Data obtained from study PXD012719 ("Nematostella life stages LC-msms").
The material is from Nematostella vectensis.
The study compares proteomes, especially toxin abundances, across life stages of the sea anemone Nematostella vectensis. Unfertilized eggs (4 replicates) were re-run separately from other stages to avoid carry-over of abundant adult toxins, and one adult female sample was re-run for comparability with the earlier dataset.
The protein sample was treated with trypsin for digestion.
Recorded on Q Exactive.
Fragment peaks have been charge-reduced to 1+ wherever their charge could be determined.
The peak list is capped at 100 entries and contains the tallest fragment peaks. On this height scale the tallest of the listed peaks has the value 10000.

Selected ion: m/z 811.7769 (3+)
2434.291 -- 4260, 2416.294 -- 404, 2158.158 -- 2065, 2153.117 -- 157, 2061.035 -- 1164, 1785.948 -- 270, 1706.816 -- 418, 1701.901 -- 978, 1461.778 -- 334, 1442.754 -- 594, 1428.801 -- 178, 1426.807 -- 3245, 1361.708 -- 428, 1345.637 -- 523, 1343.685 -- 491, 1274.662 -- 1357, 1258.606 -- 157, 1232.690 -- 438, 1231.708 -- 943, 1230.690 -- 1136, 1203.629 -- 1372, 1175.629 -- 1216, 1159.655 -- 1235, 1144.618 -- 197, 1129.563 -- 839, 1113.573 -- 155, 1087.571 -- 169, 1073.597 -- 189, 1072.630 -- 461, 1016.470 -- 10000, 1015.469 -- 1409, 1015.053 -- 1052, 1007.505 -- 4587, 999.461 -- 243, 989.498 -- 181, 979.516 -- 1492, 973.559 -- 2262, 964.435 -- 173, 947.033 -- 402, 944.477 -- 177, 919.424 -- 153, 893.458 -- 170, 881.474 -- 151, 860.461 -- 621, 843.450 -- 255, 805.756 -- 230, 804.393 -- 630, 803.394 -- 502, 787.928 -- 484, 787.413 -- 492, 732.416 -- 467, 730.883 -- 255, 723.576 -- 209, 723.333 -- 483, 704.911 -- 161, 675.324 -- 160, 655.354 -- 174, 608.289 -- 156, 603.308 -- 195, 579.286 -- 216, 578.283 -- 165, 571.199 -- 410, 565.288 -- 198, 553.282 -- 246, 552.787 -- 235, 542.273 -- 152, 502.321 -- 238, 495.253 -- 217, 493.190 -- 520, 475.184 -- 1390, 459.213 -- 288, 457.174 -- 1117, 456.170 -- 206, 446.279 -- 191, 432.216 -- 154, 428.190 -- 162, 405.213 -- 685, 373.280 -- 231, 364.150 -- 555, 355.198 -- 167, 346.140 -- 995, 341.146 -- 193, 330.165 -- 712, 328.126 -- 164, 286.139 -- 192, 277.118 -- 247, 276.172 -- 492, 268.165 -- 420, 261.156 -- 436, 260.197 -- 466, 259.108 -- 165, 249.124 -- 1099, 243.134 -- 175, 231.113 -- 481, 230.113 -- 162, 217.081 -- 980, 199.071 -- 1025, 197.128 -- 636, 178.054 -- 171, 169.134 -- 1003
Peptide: FKEHINTHPVASVLQTEELLK
ID confidence: confident, 99%
Mods: none; Mass error: +1.0 ppm; Bond coverage: 15 of 20; From protein: Pre-mRNA-processing factor 39 (NEMVEDRAFT_v1g11203, A7SSQ6); Residues: 164-184; Taxon: Nematostella vectensis
Fragment annotation: 1007.505 -> b8; 1426.807 -> y13; 973.559 -> y8; 2158.158 -> y19; 979.516 -> a8; 1203.629 -> b10; 1274.662 -> b11; 1159.655 -> y10; 1175.629 -> a10; 2061.035 -> b18; 1230.690 -> y11; 1015.053 -> y18++; 169.134 -> internal-PV-CO; 1701.901 -> b15; 405.213 -> b3; 197.128 -> internal-PV; 860.461 -> y7; 1442.754 -> b13-H2O; 276.172 -> b2; 787.413 -> b14++; 1343.685 -> b12-H2O; 732.416 -> y6; 260.197 -> y2; 1072.630 -> y9; 1361.708 -> b12; 268.165 -> internal-PVA; 1785.948 -> b16-NH3; 730.883 -> b13++; 843.450 -> y7-NH3; 502.321 -> y4; 552.787 -> b9++; 373.280 -> y3; 495.253 -> b8-H2O++; 989.498 -> b8-H2O; 243.134 -> internal-EL; 655.354 -> b5; 893.458 -> b16-NH3++; 1087.571 -> b19++; 355.198 -> internal-PVAS; 230.113 -> internal-QT; 704.911 -> y13-H2O++; 542.273 -> b4; 881.474 -> y16-NH3++